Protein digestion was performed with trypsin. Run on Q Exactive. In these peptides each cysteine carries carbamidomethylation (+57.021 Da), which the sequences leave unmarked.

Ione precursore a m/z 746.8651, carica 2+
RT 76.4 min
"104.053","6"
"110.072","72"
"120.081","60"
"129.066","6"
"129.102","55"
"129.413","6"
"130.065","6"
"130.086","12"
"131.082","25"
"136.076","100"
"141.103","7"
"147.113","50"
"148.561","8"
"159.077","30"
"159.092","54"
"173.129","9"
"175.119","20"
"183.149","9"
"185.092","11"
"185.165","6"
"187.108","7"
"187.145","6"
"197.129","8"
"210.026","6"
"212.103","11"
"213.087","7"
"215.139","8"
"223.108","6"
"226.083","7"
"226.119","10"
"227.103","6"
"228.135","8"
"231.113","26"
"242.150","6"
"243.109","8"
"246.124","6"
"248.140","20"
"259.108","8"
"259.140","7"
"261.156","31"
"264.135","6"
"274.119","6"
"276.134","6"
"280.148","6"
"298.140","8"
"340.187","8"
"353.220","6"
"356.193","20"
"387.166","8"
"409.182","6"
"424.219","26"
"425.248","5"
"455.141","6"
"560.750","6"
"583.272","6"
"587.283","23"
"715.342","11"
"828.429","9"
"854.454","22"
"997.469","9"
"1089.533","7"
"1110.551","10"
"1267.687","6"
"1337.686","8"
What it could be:
* QFQNFLQYYNK (prob. 99%)
Modified residues: none | Molecular formula: C71H97N17O19 | Theoretical neutral mass: 1491.7147 Da | Share of listed intensity explained: 43% | Bonds covered: 8 of 10 | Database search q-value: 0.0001 | Neutral mass: 1491.716 Da | Order not fixed by the main ion series: Q1-F2, N4-F5
Matched peaks: y1 (147.113); y2 (261.156); y3 (424.219); y4 (587.283); y5 (715.342); y6 (828.429); y8 (1089.533); b2 (276.134); y1-H2O (129.102); y1-NH3 (130.086); b2-NH3 (259.108); b3-NH3 (387.166); a2 (248.140); Imm-F (120.081); Imm-Y (136.076)